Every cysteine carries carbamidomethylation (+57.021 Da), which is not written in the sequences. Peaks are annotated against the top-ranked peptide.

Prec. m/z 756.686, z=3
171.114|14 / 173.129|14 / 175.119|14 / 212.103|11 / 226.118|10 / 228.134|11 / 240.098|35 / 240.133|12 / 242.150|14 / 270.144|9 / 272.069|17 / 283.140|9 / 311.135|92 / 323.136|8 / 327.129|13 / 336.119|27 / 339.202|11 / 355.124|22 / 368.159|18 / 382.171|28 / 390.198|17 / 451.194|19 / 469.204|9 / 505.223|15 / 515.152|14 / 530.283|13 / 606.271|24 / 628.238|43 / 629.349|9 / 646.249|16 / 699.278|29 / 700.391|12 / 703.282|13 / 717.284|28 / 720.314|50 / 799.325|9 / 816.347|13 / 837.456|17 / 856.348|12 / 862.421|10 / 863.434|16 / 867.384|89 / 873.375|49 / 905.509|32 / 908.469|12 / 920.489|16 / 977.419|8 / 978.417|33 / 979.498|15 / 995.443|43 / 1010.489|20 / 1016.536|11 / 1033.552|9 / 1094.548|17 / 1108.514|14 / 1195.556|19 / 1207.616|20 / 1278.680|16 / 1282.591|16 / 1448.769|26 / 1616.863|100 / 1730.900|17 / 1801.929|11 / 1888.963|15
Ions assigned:
- y3 +NEK, 390.198
- y4 +D, 505.223
- y5 +T, 606.271
- y6 +N, 720.314
- y7 +F, 867.384
- y8 +Q, 995.443
- y9 +L, 1108.514
- y10 +S, 1195.556
- y11 +S, 1282.591
- b5, 646.249
- b6 +A, 717.284
- b7 +V, 816.347
- b8 +G, 873.375
- y6-NH3, 703.282
- y8-H2O, 977.419
- y8-NH3, 978.417
- b2-H2O, 272.069
- b4-H2O, 515.152
- b5-H2O, 628.238
- b6-H2O, 699.278
- b7-NH3, 799.325
- b8-NH3, 856.348
- int(AV), 171.114
- int(NL), 228.134
- int(LQ), 242.150
First choice: ECENLAVGLSSLQFNTDNEK
Probability correct: 0.99
Competing matches: none found
Modified residues: only the fixed ones
Formula: C94H150N26O37S
Bond coverage: 13 of 19
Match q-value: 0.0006
Measured neutral mass: 2267.036 Da

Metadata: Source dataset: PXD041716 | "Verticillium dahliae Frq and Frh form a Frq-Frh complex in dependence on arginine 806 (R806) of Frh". The sample originates from Verticillium dahliae JR2. Sample details: strain: JR2; material: mycelium; medium: simulated xylem medium; time: 2 days; extract: GFP pull-down eluate. Protease used: trypsin. The peptides were measured on Q Exactive HF. Fragment m/z values are singly charged equivalents where a charge could be assigned, and as recorded otherwise.